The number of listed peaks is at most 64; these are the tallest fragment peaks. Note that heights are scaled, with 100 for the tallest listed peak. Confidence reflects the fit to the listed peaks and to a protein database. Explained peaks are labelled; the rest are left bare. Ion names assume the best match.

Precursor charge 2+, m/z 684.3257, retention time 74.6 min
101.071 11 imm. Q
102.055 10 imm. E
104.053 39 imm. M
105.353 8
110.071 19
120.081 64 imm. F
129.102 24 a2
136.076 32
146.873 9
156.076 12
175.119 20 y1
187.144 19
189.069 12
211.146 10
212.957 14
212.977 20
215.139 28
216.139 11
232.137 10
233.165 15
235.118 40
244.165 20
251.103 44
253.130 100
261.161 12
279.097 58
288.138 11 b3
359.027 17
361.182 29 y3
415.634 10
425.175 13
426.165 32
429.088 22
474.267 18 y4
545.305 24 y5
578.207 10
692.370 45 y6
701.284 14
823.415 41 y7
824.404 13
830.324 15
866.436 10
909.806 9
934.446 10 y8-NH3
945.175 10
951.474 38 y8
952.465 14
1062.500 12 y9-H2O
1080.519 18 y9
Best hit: VGMEQMFALGER
Certainty: firm
Modifications: none
Calculated monoisotopic mass: 1366.6373 Da
Precursor error: -0.4 ppm
Intensity explained: 38%
Protein: Lysophosphatidic acid phosphatase type 6 (ACP6, A6H757)
Protein positions: 128-139
Species: Bos taurus
Precursor neutral mass: 1366.637 Da

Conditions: Organism: Bos taurus. The study asks why Holstein dairy cows with high milk urea concentrations have lower renal clearance of urea, uric acid and creatinine. It compares renal clearance and the kidney cortex and medulla proteome of 9 high-milk-urea cows with 9 low-milk-urea cows kept on the same diet. The sample: strain: German Holstein; material: kidney cortex and medulla; medium: total mixed ration, 15% crude protein. Digestion: trypsin. Mass spectrometer used: Q Exactive HF.